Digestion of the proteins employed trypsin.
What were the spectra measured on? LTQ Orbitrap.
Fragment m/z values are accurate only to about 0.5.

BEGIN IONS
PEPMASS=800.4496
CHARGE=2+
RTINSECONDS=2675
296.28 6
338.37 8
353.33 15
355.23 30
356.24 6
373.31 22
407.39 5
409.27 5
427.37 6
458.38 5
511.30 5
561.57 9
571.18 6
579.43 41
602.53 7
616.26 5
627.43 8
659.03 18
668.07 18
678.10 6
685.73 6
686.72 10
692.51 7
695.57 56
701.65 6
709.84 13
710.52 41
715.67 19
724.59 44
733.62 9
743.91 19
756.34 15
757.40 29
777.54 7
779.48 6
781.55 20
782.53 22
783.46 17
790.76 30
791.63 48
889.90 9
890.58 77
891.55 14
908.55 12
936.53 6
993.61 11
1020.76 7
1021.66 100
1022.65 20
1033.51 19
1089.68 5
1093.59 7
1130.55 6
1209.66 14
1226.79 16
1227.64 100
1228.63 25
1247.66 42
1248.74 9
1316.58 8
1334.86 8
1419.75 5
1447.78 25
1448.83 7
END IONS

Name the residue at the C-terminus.
It is lysine (K).

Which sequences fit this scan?
LPR[+6.0201]PPPPEMPESLK[+6.0201]
Match probability: 0.99

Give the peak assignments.
mz,ion
1227.64,y11
1021.66,b9
890.58,b8
695.57,y12^2
791.63,precursor-H2O^2
724.59,b13^2
1247.66,b11
710.52,y6
579.43,y5
355.23,b3-H2O
1447.78,b13
1228.63,y11+i
373.31,b3
1022.65,b9+i
743.91,y13^2
1033.51,y9
668.07,b12^2
353.33,y3
1209.66,y11-H2O
891.55,b8+i
993.61,a9
1248.74,b11+i
1334.86,b12
692.51,y6-H2O
1448.83,b13+i
936.53,y8
1130.55,y10
1419.75,a13
511.30,b9^2

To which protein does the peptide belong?
Solute carrier family 25 member 3 (Slc25a3, Q8VEM8), residues 337 to 350.

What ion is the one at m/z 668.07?
m/z 668.07 is assigned as b12^2, that is, the first 12 residues (LPRPPPPEMPES), charge 2+.

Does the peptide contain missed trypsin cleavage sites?
Missed sites: 0.

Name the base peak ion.
Peak m/z 1227.64 -> y11: the last 11 residues (PPPPEMPESLK), charge 1+.